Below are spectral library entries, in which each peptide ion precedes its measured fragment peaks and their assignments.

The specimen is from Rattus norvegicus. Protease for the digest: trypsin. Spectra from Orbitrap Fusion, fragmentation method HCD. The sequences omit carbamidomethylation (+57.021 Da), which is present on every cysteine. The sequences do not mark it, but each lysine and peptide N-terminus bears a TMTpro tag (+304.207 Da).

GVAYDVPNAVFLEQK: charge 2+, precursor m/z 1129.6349
```text
120.081, 0.030 [imm F]
136.076, 0.031 [imm Y]
173.149, 0.028
173.501, 0.148
179.170, 0.023
212.103, 0.112 [int PN]
230.170, 0.255
232.177, 0.053
233.180, 0.096
283.140, 0.208 [int PNA]
305.214, 0.233 [whole tag]
323.224, 0.025
334.241, 0.024 [a1]
337.187, 0.026
350.135, 0.035 [int AYD]
354.213, 0.059
362.236, 0.350 [b1]
382.208, 0.116 [int VPNA]
388.288, 0.107
404.283, 0.062
433.309, 0.208 [a2]
451.320, 0.401 [y1]
461.304, 0.381 [b2]
501.281, 0.045
503.352, 0.033
504.347, 0.037 [a3]
512.249, 0.020
529.277, 0.044 [int PNAVF]
532.341, 0.378 [b3]
548.372, 0.032
561.367, 0.031 [y2-H2O]
562.352, 0.073 [y2-NH3]
579.378, 0.259 [y2]
596.320, 0.039
618.378, 0.053
642.361, 0.035 [int PNAVFL]
667.410, 0.060 [a4]
690.411, 0.049 [y3-H2O]
695.404, 0.162 [b4]
708.421, 0.185 [y3]
712.431, 0.021
731.462, 0.022
771.403, 0.029
810.431, 1.000 [b5]
814.498, 0.022
821.505, 0.150 [y4]
881.506, 0.071 [a6]
909.500, 0.460 [b6]
968.573, 0.180 [y5]
1066.609, 0.029
1067.641, 0.055 [y6]
1120.598, 0.027 [b8]
1121.603, 0.048
1138.677, 0.031 [y7]
1139.681, 0.037 [y7 isotope]
1191.635, 0.046 [b9]
1192.637, 0.048 [b9 isotope]
1290.700, 0.034 [b10]
1291.706, 0.042 [b10 isotope]
1332.759, 0.023 [y9-NH3]
1349.775, 0.096 [y9]
1350.779, 0.164
1448.843, 0.026 [y10]
1449.845, 0.028 [y10 isotope]
```
Posterior probability: 0.99

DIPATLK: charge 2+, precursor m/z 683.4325
```text
136.076, 0.012
169.097, 0.012 [int PA]
173.149, 0.020
173.500, 0.050
175.119, 0.030
179.169, 0.013
201.098, 0.013
230.170, 0.160
232.177, 0.035
233.180, 0.059
248.194, 0.017
252.134, 0.033 [int PAT-H2O]
270.145, 0.043 [int PAT]
272.172, 0.023
305.214, 0.105 [whole tag]
322.241, 0.019
323.225, 0.014
348.256, 0.032
355.234, 0.016
365.218, 0.031
383.229, 0.016 [int IPAT]
388.288, 0.035
419.238, 0.022
420.241, 1.000 [b1]
451.320, 0.315 [y1]
505.330, 0.127 [a2]
527.282, 0.012
529.334, 0.022
533.325, 0.409 [b2]
564.404, 0.137 [y2]
604.378, 0.024
630.378, 0.035 [b3]
665.451, 0.127 [y3]
672.405, 0.035
674.430, 0.013 [p-H2O++]
676.416, 0.024
677.419, 0.039
678.423, 0.046
701.415, 0.093 [b4]
736.488, 0.042 [y4]
758.435, 0.016
774.470, 0.014 [a5]
784.451, 0.032 [b5-H2O]
789.513, 0.014
791.508, 0.013
802.462, 0.089 [b5]
815.531, 0.034 [y5-H2O]
833.541, 0.490 [y5]
871.518, 0.013
887.553, 0.012 [a6]
897.536, 0.028 [b6-H2O]
915.547, 0.051 [b6]
946.625, 0.089 [y6]
1061.651, 0.024
1133.685, 0.012
1136.695, 0.028
1187.714, 0.014
1191.726, 0.015
1192.726, 0.017
1204.723, 0.059
1205.723, 0.125
1208.733, 0.076
1209.737, 0.106
1210.740, 0.117
```
Posterior probability: 0.99

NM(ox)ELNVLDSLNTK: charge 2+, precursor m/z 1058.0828
```text
173.500, 0.530
175.119, 0.119
176.160, 0.070
179.170, 0.117
230.170, 0.636
232.177, 0.195
233.180, 0.196
305.214, 0.783 [whole tag]
322.241, 0.064
323.225, 0.100
327.130, 0.068
348.257, 0.111
388.288, 0.213
391.263, 0.291 [a1]
404.283, 0.092
418.299, 0.111
419.257, 0.464 [b1]
434.256, 0.082
440.284, 0.095 [int LNVL]
451.320, 1.000 [y1]
468.278, 0.098
485.200, 0.088
502.294, 0.162 [b2-CH4SO]
508.289, 0.069
552.368, 0.588 [y2]
603.342, 0.069
621.426, 0.077
631.337, 0.349 [b3-CH4SO]
633.360, 0.070
666.410, 0.435 [y3]
695.335, 0.118 [b3]
702.378, 0.068
744.421, 0.151 [b4-CH4SO]
779.493, 0.137 [y4]
808.419, 0.084 [b4]
858.463, 0.277 [b5-CH4SO]
866.526, 0.399 [y5]
922.461, 0.184 [b5]
922.982, 0.068
936.977, 0.071
957.533, 0.172 [b6-CH4SO]
958.534, 0.253
981.553, 0.199 [y6]
982.557, 0.200 [y6 isotope]
991.069, 0.077
996.055, 0.146
1017.580, 0.133
1018.074, 0.223
1021.532, 0.080 [b6]
1022.532, 0.121
1026.082, 0.072 [p-CH4SO++]
1026.587, 0.793
1049.578, 0.092 [p-NH3++]
1070.616, 0.120 [b7-CH4SO]
1094.637, 0.161 [y7]
1119.629, 0.080
1185.643, 0.146 [b8-CH4SO]
1186.648, 0.154 [b8-CH4SO isotope]
1196.524, 0.077
1250.647, 0.064
1273.675, 0.115
1308.754, 0.095
1895.033, 0.101
1897.049, 0.098
```
Posterior probability: 0.99